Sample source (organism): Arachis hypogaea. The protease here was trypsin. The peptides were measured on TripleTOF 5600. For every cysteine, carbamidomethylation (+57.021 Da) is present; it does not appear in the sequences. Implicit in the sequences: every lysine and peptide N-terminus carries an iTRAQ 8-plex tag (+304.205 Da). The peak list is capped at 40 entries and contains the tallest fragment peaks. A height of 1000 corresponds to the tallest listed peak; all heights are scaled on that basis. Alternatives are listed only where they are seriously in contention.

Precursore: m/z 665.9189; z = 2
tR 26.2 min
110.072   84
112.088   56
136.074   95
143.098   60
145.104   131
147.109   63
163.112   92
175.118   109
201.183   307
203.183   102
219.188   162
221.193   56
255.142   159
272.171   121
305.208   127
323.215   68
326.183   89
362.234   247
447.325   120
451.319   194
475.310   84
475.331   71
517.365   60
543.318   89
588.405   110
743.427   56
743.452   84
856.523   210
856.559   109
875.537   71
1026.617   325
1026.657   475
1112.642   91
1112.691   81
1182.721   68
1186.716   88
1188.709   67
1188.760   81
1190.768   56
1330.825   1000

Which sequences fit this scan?
* GILTVSLAPR (0.99)

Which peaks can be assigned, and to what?
* 1330.825 = precursor
* 362.234 = b1
* 856.523 = y8
* 255.142 = y2-NH3
* 272.171 = y2
* 447.325 = a2
* 588.405 = b3
* 175.118 = y1
* 543.318 = y5
* 326.183 = y3-NH3
* 475.310 = b2
* 743.452 = y7
* 875.537 = b6
* 112.088 = immonium R-NH3

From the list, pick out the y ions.
y1, y2, y5, y7 and y8.

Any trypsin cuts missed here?
The peptide contains none.